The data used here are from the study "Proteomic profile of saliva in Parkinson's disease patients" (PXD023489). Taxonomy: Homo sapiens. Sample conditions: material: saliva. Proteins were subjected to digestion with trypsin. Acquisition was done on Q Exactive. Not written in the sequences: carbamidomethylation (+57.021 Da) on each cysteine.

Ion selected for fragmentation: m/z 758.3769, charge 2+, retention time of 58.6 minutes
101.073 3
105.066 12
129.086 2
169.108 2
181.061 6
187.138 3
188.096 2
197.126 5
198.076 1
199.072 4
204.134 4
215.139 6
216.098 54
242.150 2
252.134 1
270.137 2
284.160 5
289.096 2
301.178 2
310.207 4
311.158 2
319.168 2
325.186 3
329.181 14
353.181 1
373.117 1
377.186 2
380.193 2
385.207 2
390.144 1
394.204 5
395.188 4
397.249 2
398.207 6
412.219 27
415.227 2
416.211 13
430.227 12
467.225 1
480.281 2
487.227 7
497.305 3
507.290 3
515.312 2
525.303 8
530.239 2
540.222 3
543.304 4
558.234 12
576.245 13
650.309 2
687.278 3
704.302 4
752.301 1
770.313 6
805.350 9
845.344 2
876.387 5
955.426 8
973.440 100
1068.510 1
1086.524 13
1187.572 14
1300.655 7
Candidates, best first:
#1 SQLTLPATQCPDGK - confident
Mods: only the fixed ones
Share of listed intensity explained: 78%
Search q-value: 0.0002
Order taken from the database: S1-Q2, P11-D12, G13-K14
Marked peaks: 197.126 (int(LT-H2O)); 199.072 (b2-NH3); 204.134 (y2); 215.139 (int(LT)); 216.098 (b2); 242.150 (int(QL)); 289.096 (int(QC)); 329.181 (b3); 373.117 (int(CPD)); 390.144 (int(TQC)); 398.207 (y4-H2O); 412.219 (b4-H2O); 416.211 (y4); 430.227 (b4); 487.227 (y9²⁺); 525.303 (b5-H2O); 558.234 (y5-H2O); 576.245 (y5); 687.278 (y6-NH3); 704.302 (y6); 805.350 (y7); 876.387 (y8); 955.426 (y9-H2O); 973.440 (y9); 1068.510 (y10-H2O); 1086.524 (y10); 1187.572 (y11); 1300.655 (y12)